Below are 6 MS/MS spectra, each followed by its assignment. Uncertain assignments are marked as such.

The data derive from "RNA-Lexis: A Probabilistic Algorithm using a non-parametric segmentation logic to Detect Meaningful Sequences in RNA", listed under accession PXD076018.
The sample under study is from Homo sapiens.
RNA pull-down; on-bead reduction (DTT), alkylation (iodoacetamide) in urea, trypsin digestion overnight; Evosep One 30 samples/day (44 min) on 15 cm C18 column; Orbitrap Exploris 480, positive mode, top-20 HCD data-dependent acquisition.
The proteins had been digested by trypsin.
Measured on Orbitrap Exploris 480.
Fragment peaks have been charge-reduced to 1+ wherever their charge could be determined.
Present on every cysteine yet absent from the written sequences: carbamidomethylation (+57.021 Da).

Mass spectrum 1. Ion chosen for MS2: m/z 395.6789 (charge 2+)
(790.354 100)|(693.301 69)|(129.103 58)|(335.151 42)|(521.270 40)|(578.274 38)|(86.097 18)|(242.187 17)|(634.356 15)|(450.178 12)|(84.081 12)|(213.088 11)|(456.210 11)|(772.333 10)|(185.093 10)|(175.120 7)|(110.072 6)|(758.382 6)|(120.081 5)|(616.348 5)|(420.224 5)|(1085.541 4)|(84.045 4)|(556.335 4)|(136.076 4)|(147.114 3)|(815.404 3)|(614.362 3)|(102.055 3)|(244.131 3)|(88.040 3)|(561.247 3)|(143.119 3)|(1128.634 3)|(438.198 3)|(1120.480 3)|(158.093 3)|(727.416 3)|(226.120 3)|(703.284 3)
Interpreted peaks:
y1 +R	175.12
y2 +C	335.15
b5	456.21
y1-NH3	158.09
b5-H2O	438.20
parent	790.35
imm(D)	88.04
Leading candidate: VDPGSCR
Confidence in the match: favoured

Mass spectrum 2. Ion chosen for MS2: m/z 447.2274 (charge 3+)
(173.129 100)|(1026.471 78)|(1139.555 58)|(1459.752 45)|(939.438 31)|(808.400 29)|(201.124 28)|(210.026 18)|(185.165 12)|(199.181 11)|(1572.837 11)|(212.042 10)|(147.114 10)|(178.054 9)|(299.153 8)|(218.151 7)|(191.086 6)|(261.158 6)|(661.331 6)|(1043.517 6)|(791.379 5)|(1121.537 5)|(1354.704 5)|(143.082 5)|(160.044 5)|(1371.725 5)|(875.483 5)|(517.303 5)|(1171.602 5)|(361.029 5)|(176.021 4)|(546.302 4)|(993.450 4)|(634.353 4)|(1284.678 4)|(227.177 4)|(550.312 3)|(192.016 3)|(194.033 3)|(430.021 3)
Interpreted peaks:
y1 +K	147.11
y2 +N	261.16
y4 +RE	546.30
y5 +D	661.33
y6 +F	808.40
y7 +M	939.44
y8 +S	1026.47
y9 +I	1139.56
b2 +SI	201.12
y6-NH3	791.38
y9-H2O	1121.54
a2	173.13
internal II-CO	199.18
internal II	227.18
Leading candidate: SIISMFDRENK
Confidence in the match: secure

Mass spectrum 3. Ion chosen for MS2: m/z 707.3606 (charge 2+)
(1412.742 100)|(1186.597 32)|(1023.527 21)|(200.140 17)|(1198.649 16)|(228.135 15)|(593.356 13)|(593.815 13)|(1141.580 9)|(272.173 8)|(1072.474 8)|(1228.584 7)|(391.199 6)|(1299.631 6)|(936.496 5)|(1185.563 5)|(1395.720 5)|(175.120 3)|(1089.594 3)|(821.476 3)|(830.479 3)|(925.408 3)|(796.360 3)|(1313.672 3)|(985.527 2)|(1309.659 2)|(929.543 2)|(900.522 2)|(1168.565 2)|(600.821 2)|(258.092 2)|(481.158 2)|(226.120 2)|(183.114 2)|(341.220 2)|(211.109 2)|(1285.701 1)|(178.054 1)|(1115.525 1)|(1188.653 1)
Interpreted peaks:
y1 +R	175.12
y5	593.36
y7 +DI	821.48
y8 +D	936.50
y9 +S	1023.53
y10 +Y	1186.60
b2 +NL	228.14
b3 +Y	391.20
b2-NH3	211.11
a2	200.14
internal YSDD	481.16
Leading candidate: NLYSDDIPHALR
Confidence in the match: secure

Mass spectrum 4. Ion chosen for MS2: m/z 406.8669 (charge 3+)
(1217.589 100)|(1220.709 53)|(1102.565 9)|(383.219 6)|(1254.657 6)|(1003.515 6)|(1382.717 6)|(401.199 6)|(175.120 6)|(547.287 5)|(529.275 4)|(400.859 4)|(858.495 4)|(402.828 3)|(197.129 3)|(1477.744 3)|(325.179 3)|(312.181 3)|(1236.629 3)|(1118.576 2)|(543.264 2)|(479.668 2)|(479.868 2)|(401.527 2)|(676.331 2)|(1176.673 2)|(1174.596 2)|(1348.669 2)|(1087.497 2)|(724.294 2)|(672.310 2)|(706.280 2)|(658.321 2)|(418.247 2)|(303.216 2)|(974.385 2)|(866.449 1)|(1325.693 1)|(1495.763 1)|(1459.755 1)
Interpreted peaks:
y1 +R	175.12
y3 +KD	418.25
y4 +E	547.29
y5 +E	676.33
b4	543.26
b5 +E	672.31
y4-H2O	529.28
y5-H2O	658.32
parent-H2O³⁺	400.86
parent-NH3³⁺	401.20
Leading candidate: ARWEEEKDR
Confidence in the match: probable

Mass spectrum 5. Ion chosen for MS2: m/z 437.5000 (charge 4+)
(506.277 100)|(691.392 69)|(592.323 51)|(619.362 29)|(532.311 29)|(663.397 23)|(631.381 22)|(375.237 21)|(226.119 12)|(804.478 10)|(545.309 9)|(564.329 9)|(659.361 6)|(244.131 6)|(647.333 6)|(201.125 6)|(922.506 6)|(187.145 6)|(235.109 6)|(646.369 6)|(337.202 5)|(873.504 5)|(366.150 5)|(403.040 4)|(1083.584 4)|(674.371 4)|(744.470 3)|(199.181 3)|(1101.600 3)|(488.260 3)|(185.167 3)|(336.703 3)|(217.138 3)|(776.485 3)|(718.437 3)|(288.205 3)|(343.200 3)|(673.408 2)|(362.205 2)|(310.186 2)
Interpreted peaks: -
Leading candidate: unknown

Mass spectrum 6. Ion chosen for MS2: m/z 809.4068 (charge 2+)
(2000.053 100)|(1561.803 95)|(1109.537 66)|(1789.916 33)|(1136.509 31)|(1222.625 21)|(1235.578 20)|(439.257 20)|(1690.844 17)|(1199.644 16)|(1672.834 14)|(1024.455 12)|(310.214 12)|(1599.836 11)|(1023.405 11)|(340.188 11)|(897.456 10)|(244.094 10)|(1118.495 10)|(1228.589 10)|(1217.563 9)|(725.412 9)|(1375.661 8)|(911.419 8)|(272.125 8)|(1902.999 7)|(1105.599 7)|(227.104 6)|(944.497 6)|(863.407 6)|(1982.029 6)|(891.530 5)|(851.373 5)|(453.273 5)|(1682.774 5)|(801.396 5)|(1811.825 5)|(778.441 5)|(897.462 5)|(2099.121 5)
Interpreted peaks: -
Leading candidate: none found